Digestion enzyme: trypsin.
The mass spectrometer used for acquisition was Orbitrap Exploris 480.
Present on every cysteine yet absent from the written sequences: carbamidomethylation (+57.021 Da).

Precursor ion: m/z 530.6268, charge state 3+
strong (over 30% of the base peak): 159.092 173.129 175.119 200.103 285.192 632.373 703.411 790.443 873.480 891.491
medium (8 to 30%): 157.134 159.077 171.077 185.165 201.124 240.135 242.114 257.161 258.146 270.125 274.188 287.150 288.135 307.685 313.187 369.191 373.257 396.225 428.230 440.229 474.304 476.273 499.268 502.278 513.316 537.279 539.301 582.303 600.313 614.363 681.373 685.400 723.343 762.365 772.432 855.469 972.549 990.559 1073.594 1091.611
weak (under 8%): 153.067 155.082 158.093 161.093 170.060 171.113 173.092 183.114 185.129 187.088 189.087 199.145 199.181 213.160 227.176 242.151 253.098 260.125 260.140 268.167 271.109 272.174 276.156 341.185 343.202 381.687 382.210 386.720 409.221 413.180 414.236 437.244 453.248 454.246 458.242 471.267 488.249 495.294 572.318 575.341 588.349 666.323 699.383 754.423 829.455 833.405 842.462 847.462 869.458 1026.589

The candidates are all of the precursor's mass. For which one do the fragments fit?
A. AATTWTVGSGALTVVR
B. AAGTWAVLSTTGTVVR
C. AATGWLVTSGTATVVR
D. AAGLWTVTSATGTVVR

It is D, AAGLWTVTSATGTVVR.

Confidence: firm
Assigned peaks: 175.119 y1 +R, 274.188 y2 +V, 373.257 y3 +V, 474.304 y4 +T, 632.373 y6 +TG, 703.411 y7 +A, 790.443 y8 +S, 891.491 y9 +T, 990.559 y10 +V, 1091.611 y11 +T, 200.103 b3 +AAG, 313.187 b4 +L, 499.268 b5 +W, 600.313 b6 +T, 699.383 b7 +V, 158.093 y1-NH3, 257.161 y2-NH3, 513.316 y5-H2O, 614.363 y6-H2O, 307.685 y6-H2O 2+, 685.400 y7-H2O, 343.202 y7-H2O 2+, 772.432 y8-H2O, 386.720 y8-H2O 2+, 873.480 y9-H2O, 437.244 y9-H2O 2+, 972.549 y10-H2O, 1073.594 y11-H2O, 582.303 b6-H2O, 681.373 b7-H2O, 869.458 b9-H2O, 285.192 a4, 572.318 a6, 155.082 AT-H2O internal, 159.077 SA internal, 161.093 TS-CO internal, 171.077 TS-H2O internal, 171.113 GL internal, 173.092 AT internal, 173.129 TV-CO internal, 183.114 TV-H2O internal, 189.087 TS internal, 199.145 VV internal, 201.124 TV internal, 240.135 GTV-H2O internal, 242.114 TSA-H2O internal, 242.151 AGL internal, 258.146 GTV internal, 260.125 TSA internal, 260.140 WT-CO internal, 270.125 WT-H2O internal, 288.135 WT internal, 428.230 AGLW internal, 458.242 GLWT internal, 488.249 WTVT internal, 159.092 imm. W